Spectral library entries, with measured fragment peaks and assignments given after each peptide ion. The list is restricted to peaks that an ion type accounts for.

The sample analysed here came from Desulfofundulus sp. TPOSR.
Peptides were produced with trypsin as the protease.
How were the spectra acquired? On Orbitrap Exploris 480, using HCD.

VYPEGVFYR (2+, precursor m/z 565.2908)
102.055[17](imm(E))  120.081[53](imm(F))  136.076[481](imm(Y))  158.094[12](y1-NH3)  175.120[46](y1)
199.108[166](int PE-CO)  227.104[159](int PE)  235.145[478](a2)  263.141[88](b2)  284.127[48](int PEG)
321.159[12](y2-NH3)  338.182[19](y2)  383.194[41](int PEGV)  425.218[42](y7-H2O++)  434.224[804](y7++)
468.229[18](y3-NH3)  485.252[113](y3)  515.753[37](y8++)  530.265[17](int PEGVF)  584.322[25](y4)
641.343[601](y5)  752.380[34](y6-H2O)  770.387[496](y6)  849.424[21](y7-H2O)  867.440[999](y7)
1030.510[19](y8)
Chance of being right: 99%

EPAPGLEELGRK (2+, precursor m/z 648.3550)
102.056[63](a1)  129.103[768](y1-H2O)  147.114[74](y1)  199.109[105](a2)  209.094[79](b2-H2O)
226.120[65](int APG)  360.243[74](y3)  397.213[58](int PGLE)  434.205[240](b5-H2O)  473.326[75](y4)
490.785[55](y9-H2O++)  491.283[62](y9-NH3++)  499.788[999](y9++)  535.308[219](y10++)  583.835[86](y11++)
602.370[135](y5)  639.350[805](prec-H2O++)  639.851[887](prec-NH3++)  731.408[282](y6)  844.501[67](y7)
901.519[186](y8)  998.570[504](y9)  1069.613[170](y10)
Chance of being right: 99%

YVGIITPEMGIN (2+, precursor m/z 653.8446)
104.053[150](imm(M))  133.061[999](y1)  136.077[260](imm(Y))  143.119[132](int GI-CO)  171.113[85](int GI)
227.104[184](int PE)  235.146[253](a2)  263.140[148](b2)  302.156[98](b3-H2O)  320.163[269](b3)
405.253[275](a4)  415.166[123](int PEMG)  433.246[155](b4)  528.253[168](int PEMGI)  619.386[77](a6)
647.376[119](b6)  660.307[313](y6)  761.355[156](y7)  873.484[155](b8)  1061.529[127](b10)
Chance of being right: 99%

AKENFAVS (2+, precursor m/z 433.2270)
106.050[999](y1)  120.081[304](imm(F))  143.118[41](int AV-CO)  171.114[49](int AV)  187.110[49](y2-H2O)
200.140[90](b2)  205.119[271](y2)  258.146[46](y3-H2O)  262.122[53](int NF)  287.138[42](b5-NH3++)
295.652[72](b5++)  322.657[131](b6-NH3++)  333.158[78](int NFA)  373.153[97](int ENF-H2O)  391.162[157](int ENF)
426.202[66](b4-NH3)  443.227[116](b4)  462.199[167](int ENFA)  562.301[80](a5)  572.286[56](b5-H2O)
573.271[237](b5-NH3)  590.296[605](b5)  633.337[137](a6)  643.324[54](b6-H2O)  644.307[325](b6-NH3)
661.334[857](b6)  732.411[76](a7)  760.402[161](b7)
Chance of being right: 95%

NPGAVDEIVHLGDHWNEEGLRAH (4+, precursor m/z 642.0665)
110.072[329](imm(H))  159.092[366](imm(W))  184.110[182](a2)  195.078[221](b2-NH3)  212.105[300](b2)
226.120[124](int PGA)  553.326[303](y5)  556.274[218](y9++)  590.622[121](y15+++)  613.554[509](y22++++)
613.805[794](y22++++ isotope)  614.058[509](y22++++ 2nd isotope)  637.562[158](prec-H2O++++)  637.805[133](prec-NH3++++)  671.336[137](y17+++)
682.361[281](y6)  709.679[576](y18+++)  710.010[999](y18+++ isotope)  710.829[535](y12++)  742.701[268](y19+++)
766.390[129](y20+++)  767.370[508](y13++)  785.387[342](y21+++)  811.404[298](y7)  835.897[502](y14++)
885.427[356](y15++)  925.451[464](y8)  1064.016[158](y18++)
Chance of being right: 99%